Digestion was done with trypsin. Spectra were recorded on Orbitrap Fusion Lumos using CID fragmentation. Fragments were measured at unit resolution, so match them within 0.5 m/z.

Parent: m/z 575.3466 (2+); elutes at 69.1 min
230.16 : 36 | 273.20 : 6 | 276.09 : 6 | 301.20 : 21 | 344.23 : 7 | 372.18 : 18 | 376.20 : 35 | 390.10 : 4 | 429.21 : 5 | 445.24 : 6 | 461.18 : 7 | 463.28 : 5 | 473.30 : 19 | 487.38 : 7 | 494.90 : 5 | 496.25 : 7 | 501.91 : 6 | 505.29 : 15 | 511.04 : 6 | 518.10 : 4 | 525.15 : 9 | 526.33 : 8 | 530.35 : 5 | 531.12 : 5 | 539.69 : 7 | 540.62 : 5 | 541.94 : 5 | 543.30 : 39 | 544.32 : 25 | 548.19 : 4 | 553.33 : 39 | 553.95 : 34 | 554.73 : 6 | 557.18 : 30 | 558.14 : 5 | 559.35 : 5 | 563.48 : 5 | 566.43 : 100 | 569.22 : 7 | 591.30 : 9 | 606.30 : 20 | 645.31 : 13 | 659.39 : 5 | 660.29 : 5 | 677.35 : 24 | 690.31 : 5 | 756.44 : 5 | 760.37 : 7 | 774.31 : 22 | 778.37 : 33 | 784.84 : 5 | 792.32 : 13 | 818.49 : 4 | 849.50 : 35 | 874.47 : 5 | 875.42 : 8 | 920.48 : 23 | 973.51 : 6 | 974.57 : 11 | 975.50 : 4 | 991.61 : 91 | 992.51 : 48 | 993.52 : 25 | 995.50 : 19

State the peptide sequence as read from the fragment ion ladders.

From precursor m/z 575.3466 and charge 2+, the neutral mass comes to 1148.679 Da.

y ladder (C-terminus first), start = water + proton (19.018):
y1 376.20: +357.18 = K(+229.16)
y2 505.29: +129.09 = E
y3 606.30: +101.01 = T
y4 677.35: +71.05 = A
y5 778.37: +101.02 = T
y6 849.50: +71.13 = A
MH+ exceeds the last y ion by 300.19, corresponding to A with the terminal +229.16

b series read N-terminus first; origin at a proton (1.007):
b1 301.20: +300.19 = A with the terminal +229.16
b2 372.18: +70.98 = A
b3 473.30: +101.12 = T
b4 544.32: +71.02 = A
b5 645.31: +100.99 = T
b6 774.31: +129.00 = E
The gap from the last b ion to the whole peptide (MH+, less water) is 357.37, which corresponds to K(+229.16)

The matched sequence, [+229.1629]-AATATEK[+229.1629], has a theoretical mass of 1148.681 Da.

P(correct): 99%
Fragment matches: 273.20 a1; 301.20 b1; 344.23 a2; 372.18 b2; 376.20 y1; 445.24 a3; 473.30 b3; 505.29 y2; 544.32 b4; 566.43 parent-18^2; 606.30 y3; 645.31 b5; 659.39 y4-18; 677.35 y4; 756.44 b6-18; 760.37 y5-18; 774.31 b6; 778.37 y5; 849.50 y6